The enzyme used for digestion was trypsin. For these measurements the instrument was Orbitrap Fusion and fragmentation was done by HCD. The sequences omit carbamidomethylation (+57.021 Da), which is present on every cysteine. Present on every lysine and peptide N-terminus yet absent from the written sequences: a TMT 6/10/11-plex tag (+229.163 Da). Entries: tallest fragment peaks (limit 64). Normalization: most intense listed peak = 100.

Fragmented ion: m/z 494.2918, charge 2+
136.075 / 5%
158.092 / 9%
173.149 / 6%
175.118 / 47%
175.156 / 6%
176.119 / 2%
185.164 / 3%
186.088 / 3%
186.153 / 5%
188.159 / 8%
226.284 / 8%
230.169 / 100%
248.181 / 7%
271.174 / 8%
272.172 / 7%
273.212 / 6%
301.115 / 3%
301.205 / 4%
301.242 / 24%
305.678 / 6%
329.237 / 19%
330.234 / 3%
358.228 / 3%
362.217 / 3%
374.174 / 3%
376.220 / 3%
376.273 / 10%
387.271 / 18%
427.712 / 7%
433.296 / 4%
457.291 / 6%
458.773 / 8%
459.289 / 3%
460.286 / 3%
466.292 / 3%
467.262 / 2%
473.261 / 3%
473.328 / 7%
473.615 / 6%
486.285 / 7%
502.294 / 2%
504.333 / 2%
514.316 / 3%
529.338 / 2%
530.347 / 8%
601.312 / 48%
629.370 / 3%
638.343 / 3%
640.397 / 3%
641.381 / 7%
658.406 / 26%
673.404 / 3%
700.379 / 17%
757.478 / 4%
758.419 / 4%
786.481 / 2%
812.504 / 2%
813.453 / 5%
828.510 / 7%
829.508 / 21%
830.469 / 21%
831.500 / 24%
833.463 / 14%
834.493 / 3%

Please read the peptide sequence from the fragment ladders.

The precursor ion at m/z 494.2918 carries charge 2+, so its neutral mass is 986.569 Da.

The y ions, taken from the C-terminus, build up from water plus a proton (19.018):
y1 175.118: +156.100 = R
y3 387.271: +212.153 = a mass that would fit L/I + V
y4 502.294: +115.023 = D
From the final y ion to the whole peptide (MH+): 485.28 = a gap consistent with Q + Q, after taking off the terminal +229.16

Take a proton (1.007) as the start and read the b series from the N-terminus:
b1 301.205: +300.198 = A with the terminal +229.16
b3 486.285: +185.080 = a mass that would fit A + N, or G + Q
b4 601.312: +115.027 = D
b5 700.379: +99.067 = V
b6 813.453: +113.074 = L/I
The whole peptide (MH+ - H2O) lies 156.11 above the last b ion, matching R

Reading, N- to C-terminus: A<gap 185.080>DVLR (unresolved stretches are given as masses). Leu and Ile weigh the same, so both are written L.

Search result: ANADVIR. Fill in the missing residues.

185.080 = NA (calculated 185.080)
The whole peptide comes to 986.571 Da, against 986.569 measured.

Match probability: 90%
Fragment assignments:
y1+ 175.118
y3+ 387.271
y4+ 502.294
b1+ 301.205
b3+ 486.285
b4+ 601.312
b5+ 700.379
b6+ 813.453
y1-NH3+ 158.092
y2-NH3+ 271.174
a1+ 273.212
NAD internal 301.115
cleaved tag 230.169
y1+ isotope 176.119